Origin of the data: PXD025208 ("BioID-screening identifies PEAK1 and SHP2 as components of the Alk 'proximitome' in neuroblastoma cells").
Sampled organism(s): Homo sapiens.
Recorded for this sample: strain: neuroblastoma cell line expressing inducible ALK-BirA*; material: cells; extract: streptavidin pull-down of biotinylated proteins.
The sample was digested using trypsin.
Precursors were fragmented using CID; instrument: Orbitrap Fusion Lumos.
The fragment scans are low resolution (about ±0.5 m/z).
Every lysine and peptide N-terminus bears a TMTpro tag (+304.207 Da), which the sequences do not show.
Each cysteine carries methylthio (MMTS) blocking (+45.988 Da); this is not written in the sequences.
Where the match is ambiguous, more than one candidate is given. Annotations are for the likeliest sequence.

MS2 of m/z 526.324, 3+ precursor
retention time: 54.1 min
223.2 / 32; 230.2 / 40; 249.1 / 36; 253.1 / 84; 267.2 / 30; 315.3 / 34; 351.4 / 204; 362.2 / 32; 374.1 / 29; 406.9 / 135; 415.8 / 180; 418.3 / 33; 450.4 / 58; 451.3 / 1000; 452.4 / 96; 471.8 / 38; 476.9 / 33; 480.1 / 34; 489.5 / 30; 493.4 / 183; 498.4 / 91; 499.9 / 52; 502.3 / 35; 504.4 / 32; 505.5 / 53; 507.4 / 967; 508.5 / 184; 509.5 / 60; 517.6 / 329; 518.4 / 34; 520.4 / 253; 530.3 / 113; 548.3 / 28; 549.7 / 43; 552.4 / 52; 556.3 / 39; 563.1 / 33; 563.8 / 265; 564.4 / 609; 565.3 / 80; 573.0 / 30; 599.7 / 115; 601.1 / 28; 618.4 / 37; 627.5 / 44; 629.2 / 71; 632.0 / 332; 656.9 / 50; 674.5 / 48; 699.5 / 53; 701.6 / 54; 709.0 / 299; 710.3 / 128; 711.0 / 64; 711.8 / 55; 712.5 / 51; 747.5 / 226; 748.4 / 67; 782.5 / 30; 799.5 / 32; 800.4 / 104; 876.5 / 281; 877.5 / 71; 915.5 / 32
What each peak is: y_1 = 451.3; y_2 = 564.4; y_3 = 701.6; y_3²⁺ = 351.4; y_4²⁺ = 415.8; b_1 = 418.3; b_2 = 505.5; b_3 = 618.4; b_4 = 747.5; b_5 = 876.5; b_6²⁺ = 507.4; b_7²⁺ = 563.8; y_4-H2O²⁺ = 406.9; b_6-H2O²⁺ = 498.4; precursor-H2O³⁺ = 520.4; y_1 isotope = 452.4; y_2 isotope = 565.3; b_4 isotope = 748.4; b_5 isotope = 877.5
Putative peptide: LSLEEHIK (prob. 0.99)
Molecular formula: C59[13C]14H123N13[15N]4O20; Protein: Serine-rich coiled-coil domain-containing protein 1 (CCSER1, Q9C0I3); Residues: 103-110; Organism: Homo sapiens; Precursor neutral mass: 1575.950 Da; Order taken from the database: none